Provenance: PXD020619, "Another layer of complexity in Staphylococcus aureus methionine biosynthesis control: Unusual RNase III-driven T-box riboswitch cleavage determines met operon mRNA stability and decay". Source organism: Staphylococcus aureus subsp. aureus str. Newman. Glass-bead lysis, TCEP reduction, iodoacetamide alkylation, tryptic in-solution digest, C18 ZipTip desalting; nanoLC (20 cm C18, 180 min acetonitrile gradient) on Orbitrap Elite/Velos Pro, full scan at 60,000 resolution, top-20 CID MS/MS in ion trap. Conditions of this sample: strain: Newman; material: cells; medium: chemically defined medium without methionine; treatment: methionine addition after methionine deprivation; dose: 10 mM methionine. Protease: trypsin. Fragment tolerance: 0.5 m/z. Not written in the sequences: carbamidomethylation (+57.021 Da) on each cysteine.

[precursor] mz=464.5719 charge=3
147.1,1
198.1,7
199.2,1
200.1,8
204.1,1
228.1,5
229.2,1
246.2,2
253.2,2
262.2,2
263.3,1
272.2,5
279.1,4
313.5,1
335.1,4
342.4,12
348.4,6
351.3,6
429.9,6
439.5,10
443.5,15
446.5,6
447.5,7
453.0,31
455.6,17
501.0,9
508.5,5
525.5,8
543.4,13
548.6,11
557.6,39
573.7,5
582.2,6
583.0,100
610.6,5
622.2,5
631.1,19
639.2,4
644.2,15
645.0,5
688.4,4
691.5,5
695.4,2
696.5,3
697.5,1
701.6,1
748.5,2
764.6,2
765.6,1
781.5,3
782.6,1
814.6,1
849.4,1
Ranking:
#1 MM(+15.99)IALDGTPNKGK - 0.80
#2 M(+15.99)MIALDGTPNKGK - 0.10
The doubt is over which residue is modified.
From protein: Enolase (eno, A6QF85); Position in protein: 95-107
Fragment assignments for the first candidate:
272.2 → y5++
279.1 → b2
342.4 → y7-H2O++
351.3 → y7++
446.5 → y4
501.0 → y10++
543.4 → y5
548.6 → y11-H2O++
557.6 → y11++
631.1 → y12++
644.2 → y6
691.5 → b6
748.5 → b7